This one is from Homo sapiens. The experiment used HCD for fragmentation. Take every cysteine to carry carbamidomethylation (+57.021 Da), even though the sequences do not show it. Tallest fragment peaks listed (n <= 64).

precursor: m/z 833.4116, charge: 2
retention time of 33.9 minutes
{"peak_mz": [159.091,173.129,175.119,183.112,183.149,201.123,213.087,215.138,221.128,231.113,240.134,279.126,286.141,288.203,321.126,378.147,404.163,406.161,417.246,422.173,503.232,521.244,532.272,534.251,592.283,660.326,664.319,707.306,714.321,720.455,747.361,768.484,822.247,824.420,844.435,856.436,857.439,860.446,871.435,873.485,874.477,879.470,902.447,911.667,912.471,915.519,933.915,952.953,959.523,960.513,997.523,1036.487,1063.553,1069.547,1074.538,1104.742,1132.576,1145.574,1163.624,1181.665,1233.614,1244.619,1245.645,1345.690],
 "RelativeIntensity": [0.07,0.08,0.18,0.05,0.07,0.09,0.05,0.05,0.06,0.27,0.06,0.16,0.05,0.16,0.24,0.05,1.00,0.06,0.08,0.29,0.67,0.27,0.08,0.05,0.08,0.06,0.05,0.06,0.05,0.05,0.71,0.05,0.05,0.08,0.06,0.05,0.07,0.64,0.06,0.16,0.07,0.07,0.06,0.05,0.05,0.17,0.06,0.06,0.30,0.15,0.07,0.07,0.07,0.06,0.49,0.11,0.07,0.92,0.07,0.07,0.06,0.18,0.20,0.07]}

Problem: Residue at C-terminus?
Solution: Arginine, written R.

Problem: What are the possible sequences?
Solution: (+42.01)-MFTVADVLSQDELR
Assignment confidence: confident
Next best: none found

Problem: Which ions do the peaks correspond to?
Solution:
175.119  y1
288.203  y2
417.246  y3
532.272  y4
660.326  y5
747.361  y6
860.446  y7
959.523  y8
1074.538  y9
1145.574  y10
1345.690  y12
321.126  b2
422.173  b3
521.244  b4
592.283  b5
707.306  b6
404.163  b3-H2O
503.232  b4-H2O
173.129  int TV-CO
183.112  int TV-H2O
201.123  int TV
286.141  int VAD

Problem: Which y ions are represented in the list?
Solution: y1, y2, y3, y4, y5, y6, y7, y8, y9, y10 and y12.

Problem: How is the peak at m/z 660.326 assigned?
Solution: It is y5 at m/z 660.326: the last 5 residues (QDELR), charge 1+.

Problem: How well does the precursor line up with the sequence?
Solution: We calculate m/z 833.4113, so the error is +0.4 ppm.